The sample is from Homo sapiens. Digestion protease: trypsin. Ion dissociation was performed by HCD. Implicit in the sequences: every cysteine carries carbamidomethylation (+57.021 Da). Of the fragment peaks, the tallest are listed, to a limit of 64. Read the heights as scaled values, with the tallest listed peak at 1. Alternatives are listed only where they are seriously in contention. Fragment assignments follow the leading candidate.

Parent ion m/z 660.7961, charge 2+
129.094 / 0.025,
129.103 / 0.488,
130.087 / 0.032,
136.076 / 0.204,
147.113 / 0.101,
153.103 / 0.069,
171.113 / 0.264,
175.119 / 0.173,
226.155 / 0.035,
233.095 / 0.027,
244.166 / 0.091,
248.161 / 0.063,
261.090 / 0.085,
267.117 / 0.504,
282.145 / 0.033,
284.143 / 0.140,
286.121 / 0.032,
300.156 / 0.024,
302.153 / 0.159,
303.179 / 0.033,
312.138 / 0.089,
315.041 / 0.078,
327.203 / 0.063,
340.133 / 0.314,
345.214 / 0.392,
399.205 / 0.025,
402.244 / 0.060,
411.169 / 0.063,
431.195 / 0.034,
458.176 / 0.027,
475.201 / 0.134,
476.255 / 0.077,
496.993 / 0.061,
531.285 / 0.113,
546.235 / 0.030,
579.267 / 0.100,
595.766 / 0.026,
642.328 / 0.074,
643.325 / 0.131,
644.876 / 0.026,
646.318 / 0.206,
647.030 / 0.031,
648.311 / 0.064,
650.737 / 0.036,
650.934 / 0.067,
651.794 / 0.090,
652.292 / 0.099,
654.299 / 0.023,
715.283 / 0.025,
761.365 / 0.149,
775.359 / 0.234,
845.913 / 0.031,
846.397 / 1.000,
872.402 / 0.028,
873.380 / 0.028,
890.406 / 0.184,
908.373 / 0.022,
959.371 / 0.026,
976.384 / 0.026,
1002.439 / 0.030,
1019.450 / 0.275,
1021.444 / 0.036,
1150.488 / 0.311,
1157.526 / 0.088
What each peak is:
y1 +K: 147.113
y2 +T: 248.161
y3 +P: 345.214
y4 +M: 476.255
y7 +NGN: 761.365
y8 +E: 890.406
y9 +E: 1019.450
y10 +M: 1150.488
b1 +(+42.01)-K: 171.113
b2 +M: 302.153
b3 +E: 431.195
b8: 976.384
y1-H2O: 129.103
y1-NH3: 130.087
y3-H2O: 327.203
y8-H2O: 872.402
y8-NH3: 873.380
b2-H2O: 284.143
b8-NH3: 959.371
prec-H2O(2+): 651.794
prec-NH3(2+): 652.292
Proposed sequence: (+42.01)-KMEENGNMPTK - high
Precursor mass error: -5.5 ppm | Matched intensity: 40% | Protein: EP300-interacting inhibitor of differentiation 3 (EID3, Q8N140) | Observed mass: 1319.578 Da | Order not shown by the fragments: N5-N7